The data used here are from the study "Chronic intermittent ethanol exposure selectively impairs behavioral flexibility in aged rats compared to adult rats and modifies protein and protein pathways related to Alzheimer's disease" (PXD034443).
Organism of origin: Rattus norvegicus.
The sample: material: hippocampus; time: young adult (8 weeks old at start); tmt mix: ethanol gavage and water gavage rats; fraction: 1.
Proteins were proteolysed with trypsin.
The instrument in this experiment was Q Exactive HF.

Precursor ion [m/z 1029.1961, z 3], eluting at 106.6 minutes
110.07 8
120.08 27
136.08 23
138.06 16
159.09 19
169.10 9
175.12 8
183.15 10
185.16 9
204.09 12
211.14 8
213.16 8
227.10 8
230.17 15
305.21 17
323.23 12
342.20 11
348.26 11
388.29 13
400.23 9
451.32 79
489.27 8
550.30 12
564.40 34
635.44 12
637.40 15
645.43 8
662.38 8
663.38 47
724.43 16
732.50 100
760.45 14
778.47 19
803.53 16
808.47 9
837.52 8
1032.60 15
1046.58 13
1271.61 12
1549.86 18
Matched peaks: {"451.32": "y1 +K(tmtpro)", "564.40": "y2 +L", "635.44": "y3 +A", "732.50": "y4 +P", "803.53": "y5 +A", "1032.60": "y7 +ND", "213.16": "b2 +IV", "342.20": "b3 +E", "489.27": "b4 +F", "185.16": "a2", "169.10": "internal-AP", "120.08": "imm F", "305.21": "cleaved tag"}
ID: IVEFLQSFDEITAMTGDGVNDAPALK(tmtpro), probability 90%
Modifications: a TMTpro tag on K26 | Chemical formula: C131[13C]7H218N30[15N]2O45S | Precursor mass error: +0.5 ppm | Explained intensity: 48% | Bond coverage: 9 of 25 | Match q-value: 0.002 | Precursor neutral mass: 3084.566 Da